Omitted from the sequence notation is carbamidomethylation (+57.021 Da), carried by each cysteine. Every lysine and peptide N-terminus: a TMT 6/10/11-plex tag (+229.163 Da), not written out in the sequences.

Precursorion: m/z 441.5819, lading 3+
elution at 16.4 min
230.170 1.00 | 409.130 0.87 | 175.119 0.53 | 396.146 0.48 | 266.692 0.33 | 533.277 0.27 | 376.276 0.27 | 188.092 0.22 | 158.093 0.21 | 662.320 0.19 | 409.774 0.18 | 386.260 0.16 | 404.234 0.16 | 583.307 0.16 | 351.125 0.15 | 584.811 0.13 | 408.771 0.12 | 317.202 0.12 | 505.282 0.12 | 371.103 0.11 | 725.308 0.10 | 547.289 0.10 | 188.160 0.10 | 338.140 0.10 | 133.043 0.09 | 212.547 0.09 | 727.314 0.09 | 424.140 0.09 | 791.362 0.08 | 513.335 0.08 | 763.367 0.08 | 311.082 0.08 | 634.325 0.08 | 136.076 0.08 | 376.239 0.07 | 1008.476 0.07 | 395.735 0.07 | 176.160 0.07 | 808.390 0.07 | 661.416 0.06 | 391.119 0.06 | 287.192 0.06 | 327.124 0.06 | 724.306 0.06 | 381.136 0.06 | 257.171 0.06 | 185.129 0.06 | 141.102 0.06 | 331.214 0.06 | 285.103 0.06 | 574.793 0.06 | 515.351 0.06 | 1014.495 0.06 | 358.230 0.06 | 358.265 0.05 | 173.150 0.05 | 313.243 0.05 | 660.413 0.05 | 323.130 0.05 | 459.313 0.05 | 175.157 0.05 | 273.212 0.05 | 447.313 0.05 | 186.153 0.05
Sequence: SSEEEKR
How sure: 99%
PTMs: only the fixed ones | Molecular formula: C49[13C]8H97N13[15N]2O20 | Calculated mass: 1321.7243 Da | Matched intensity: 40% | Backbone bonds with an ion: 6 of 6 | Protein's organism: Mus musculus | Neutral mass: 1321.724 Da
Ions assigned: 158.093 -> y1-NH3; 175.119 -> y1; 230.170 -> cleaved tag; 266.692 -> y2²⁺; 317.202 -> b1; 331.214 -> y3²⁺; 376.239 -> a2; 395.735 -> y4²⁺; 404.234 -> b2; 505.282 -> a3; 515.351 -> y2-NH3; 533.277 -> b3; 634.325 -> a4; 661.416 -> y3; 662.320 -> b4; 763.367 -> a5; 791.362 -> b5

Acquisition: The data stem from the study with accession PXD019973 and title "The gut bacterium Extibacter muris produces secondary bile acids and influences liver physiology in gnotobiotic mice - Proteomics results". The origin of the sample is Mus musculus. Sample conditions: material: liver. Digestion: trypsin. For these measurements the instrument was Q Exactive HF.